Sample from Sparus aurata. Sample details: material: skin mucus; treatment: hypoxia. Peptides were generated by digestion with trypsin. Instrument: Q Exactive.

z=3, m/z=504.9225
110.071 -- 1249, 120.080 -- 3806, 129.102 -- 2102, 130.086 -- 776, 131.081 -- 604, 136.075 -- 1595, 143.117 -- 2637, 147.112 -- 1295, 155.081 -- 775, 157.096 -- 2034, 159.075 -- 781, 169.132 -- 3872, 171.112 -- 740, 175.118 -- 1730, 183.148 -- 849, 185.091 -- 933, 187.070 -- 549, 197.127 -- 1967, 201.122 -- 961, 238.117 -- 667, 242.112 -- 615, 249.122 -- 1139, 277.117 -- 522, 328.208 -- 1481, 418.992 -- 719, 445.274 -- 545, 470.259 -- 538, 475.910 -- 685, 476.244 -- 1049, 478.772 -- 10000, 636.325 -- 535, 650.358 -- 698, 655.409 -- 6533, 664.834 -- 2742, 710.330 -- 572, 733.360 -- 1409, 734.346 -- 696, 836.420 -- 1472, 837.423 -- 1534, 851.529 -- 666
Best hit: SPGAEDPGNLRPFR
Match confidence: 90%
Formula: C65H101N21O21
Theoretical neutral mass: 1511.7481 Da
Measured neutral mass: 1511.746 Da
Explained peaks: 478.772 is y8²⁺; 120.080 is imm. F; 664.834 is y12²⁺; 157.096 is a2; 175.118 is y1; 476.244 is y13³⁺+i; 185.091 is b2; 475.910 is y13³⁺; 242.112 is b3; 470.259 is y8-NH3²⁺; 636.325 is y11²⁺